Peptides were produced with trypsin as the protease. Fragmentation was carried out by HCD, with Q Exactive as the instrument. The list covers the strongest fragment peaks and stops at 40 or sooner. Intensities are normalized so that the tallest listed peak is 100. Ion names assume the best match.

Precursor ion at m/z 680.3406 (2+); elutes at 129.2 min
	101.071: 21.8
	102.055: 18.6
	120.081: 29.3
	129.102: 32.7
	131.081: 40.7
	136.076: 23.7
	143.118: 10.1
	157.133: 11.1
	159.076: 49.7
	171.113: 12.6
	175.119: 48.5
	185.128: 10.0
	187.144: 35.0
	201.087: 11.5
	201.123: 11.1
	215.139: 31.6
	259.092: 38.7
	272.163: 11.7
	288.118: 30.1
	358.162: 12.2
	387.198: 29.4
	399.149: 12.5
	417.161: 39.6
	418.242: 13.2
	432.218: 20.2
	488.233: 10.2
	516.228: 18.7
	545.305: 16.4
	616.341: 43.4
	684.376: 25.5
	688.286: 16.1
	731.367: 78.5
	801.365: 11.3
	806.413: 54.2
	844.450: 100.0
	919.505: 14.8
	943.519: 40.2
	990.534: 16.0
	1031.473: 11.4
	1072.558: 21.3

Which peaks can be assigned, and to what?
175.119  y1 +R
432.218  y3 +QE
545.305  y4 +L
616.341  y5 +A
731.367  y6 +D
844.450  y7 +I
943.519  y8 +V
1072.558  y9 +E
159.076  b2 +SA
288.118  b3 +E
417.161  b4 +E
516.228  b5 +V
399.149  b4-H2O
131.081  a2
488.233  a5
157.133  int(AL-CO)
185.128  int(AL)
201.087  int(AE)
259.092  int(EE)
358.162  int(EEV)
101.071  imm(Q)
102.055  imm(E)

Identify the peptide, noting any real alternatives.
SAEEVIDALQER
Confidence in the match: confident

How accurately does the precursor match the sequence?
The calculated m/z comes out at 680.3412, for an error of -0.8 ppm.

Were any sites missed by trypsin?
Missed cleavages: none.

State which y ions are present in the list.
y1, y3, y4, y5, y6, y7, y8 and y9.